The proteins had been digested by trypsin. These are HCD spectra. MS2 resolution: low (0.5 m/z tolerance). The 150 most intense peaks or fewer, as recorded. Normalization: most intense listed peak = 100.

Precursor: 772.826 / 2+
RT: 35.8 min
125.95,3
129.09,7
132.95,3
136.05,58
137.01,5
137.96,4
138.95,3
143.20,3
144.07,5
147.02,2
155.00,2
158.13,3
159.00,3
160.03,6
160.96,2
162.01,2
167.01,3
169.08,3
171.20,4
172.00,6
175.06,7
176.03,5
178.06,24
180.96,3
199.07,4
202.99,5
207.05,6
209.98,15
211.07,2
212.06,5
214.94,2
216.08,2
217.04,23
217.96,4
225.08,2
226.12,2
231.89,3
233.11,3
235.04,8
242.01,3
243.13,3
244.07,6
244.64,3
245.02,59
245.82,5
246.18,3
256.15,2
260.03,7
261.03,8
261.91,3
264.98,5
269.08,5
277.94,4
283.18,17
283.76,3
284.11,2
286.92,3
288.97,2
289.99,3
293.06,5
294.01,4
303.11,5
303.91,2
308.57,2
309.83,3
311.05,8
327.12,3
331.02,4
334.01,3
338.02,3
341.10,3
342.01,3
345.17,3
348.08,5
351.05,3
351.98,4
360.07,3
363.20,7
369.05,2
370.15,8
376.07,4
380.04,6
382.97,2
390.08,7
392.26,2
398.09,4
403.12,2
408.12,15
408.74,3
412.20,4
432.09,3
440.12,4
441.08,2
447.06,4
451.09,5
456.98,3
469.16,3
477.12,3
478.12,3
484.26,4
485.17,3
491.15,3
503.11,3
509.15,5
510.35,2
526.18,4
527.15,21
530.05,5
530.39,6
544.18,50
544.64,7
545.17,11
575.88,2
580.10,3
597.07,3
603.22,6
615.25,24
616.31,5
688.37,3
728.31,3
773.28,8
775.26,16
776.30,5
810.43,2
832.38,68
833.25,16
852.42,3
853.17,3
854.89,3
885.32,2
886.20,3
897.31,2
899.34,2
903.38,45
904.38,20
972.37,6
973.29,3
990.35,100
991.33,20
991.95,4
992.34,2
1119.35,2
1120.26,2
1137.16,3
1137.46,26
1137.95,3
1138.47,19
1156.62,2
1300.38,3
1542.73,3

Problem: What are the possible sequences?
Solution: DEYFSAGC[+57.0215]APGSQR (confidence 99%)

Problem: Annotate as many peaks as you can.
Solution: 136.05 imm. Y | 175.06 y1 | 217.04 a2 | 245.02 b2 | 303.11 y2 | 408.12 b3 | 526.18 y5-H2O | 527.15 a4 | 544.18 y5 | 615.25 y6 | 616.31 y6 iso1 | 775.26 y7 | 776.30 y7 iso1 | 832.38 y8 | 833.25 y8 iso1 | 885.32 y9-H2O | 903.38 y9 | 904.38 y9 iso1 | 972.37 y10-H2O | 990.35 y10 | 991.33 y10 iso1 | 1137.46 y11